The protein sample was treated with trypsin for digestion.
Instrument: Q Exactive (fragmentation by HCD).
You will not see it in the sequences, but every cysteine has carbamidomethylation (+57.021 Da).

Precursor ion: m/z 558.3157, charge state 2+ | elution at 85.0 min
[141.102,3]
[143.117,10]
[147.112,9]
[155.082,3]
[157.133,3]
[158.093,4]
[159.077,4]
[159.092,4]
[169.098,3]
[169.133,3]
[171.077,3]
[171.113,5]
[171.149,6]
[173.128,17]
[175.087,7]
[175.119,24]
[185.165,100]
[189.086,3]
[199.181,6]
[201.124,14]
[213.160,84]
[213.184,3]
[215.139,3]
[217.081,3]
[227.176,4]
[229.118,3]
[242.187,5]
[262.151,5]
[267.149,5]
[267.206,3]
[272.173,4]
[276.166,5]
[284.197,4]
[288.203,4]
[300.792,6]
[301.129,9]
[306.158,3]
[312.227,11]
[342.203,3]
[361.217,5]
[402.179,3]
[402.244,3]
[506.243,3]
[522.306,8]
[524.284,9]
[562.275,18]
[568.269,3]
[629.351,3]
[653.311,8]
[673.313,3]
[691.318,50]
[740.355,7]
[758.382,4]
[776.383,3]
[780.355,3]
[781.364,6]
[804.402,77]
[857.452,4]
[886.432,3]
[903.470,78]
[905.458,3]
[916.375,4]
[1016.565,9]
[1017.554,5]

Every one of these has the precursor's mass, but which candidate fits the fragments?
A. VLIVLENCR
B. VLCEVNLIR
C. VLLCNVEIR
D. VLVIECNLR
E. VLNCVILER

The answer is VLVIECNLR, option D. Counting the matched b and y ions gives 5 for A, 5 for B, 5 for C, 10 for D and 4 for E.

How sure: 99%
Ions assigned: {"y1-NH3": 158.093, "y1": 175.119, "a2": 185.165, "b2": 213.160, "y2": 288.203, "b3": 312.227, "internal-VIE": 342.203, "y3": 402.244, "y4": 562.275, "y5-H2O": 673.313, "y5": 691.318, "y6": 804.402, "y7": 903.470, "y8": 1016.565}